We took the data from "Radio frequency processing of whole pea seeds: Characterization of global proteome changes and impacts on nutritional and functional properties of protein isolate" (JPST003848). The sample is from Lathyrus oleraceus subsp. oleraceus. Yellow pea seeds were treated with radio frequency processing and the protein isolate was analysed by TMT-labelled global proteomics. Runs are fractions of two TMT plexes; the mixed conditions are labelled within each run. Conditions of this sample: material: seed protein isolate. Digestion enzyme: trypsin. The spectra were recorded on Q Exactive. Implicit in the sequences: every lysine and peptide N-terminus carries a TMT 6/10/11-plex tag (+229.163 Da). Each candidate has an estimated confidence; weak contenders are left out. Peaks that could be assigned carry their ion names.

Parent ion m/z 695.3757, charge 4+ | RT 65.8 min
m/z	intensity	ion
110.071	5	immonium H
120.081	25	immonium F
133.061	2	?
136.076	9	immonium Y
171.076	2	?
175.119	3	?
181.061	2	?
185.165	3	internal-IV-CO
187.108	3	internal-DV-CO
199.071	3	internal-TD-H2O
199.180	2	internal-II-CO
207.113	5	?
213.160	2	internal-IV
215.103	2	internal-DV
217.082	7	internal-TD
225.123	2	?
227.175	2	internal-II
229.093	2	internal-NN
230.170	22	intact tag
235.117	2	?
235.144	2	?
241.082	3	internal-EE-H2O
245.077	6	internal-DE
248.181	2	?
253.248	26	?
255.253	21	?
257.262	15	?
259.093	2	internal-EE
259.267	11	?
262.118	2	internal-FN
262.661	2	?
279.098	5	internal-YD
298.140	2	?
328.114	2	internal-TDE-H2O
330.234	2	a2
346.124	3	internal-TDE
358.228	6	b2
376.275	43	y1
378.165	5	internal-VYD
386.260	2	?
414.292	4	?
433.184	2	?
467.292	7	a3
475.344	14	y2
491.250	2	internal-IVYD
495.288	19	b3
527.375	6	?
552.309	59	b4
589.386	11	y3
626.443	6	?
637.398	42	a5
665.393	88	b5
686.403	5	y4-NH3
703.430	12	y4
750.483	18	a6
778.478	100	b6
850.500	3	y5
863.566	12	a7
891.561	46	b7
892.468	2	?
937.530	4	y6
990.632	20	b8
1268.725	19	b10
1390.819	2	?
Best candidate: GAHGIIIVYDVTDEESFNNVK
Probability: 99%
Alternative assignments: none found
Mass error: +3.4 ppm
Cleavages seen: 14 of 20
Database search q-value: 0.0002
Residues whose order the peaks leave open: G1-A2, Y9-D10, V11-E15